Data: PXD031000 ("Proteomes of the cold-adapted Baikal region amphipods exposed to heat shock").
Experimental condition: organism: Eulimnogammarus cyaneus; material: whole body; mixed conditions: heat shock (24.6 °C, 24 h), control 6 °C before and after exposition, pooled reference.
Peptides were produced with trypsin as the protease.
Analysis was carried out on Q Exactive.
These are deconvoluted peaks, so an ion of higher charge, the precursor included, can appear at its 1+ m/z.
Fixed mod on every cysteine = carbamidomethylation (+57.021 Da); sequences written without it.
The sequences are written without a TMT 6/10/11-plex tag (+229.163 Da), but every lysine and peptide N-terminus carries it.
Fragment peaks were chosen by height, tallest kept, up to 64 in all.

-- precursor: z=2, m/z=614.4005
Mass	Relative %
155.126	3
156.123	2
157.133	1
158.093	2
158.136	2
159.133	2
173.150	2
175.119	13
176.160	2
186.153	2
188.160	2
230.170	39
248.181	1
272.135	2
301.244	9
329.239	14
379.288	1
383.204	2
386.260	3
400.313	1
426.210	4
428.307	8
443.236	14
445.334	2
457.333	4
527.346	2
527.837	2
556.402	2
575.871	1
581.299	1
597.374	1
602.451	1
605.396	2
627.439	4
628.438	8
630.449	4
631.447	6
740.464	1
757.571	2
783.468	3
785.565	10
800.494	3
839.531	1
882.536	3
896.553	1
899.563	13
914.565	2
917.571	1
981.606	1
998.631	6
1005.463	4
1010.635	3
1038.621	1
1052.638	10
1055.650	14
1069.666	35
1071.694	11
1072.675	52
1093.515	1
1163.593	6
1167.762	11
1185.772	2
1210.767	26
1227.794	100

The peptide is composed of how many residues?
It contains 7 residues.

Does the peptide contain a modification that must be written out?
Negative.

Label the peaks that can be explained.
1227.794: p+, 230.170: whole tag, 443.236: y(4)+, 329.239: b(1)+, 899.563: y(6)+, 175.119: y(1)+, 785.565: b(3)+, 301.244: a(1)+, 428.307: b(2)+, 426.210: y(4)-NH3+, 800.494: y(5)+, 882.536: y(6)-NH3+, 783.468: y(5)-NH3+, 605.396: p-H2O++, 757.571: a(3)+, 272.135: y(2)-NH3+, 527.346: b(6)++, 158.093: y(1)-NH3+, 400.313: a(2)+

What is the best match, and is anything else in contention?
VVKPGNR 0.90

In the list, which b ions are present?
b1, b2, b3 and b6.

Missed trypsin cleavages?
There are none.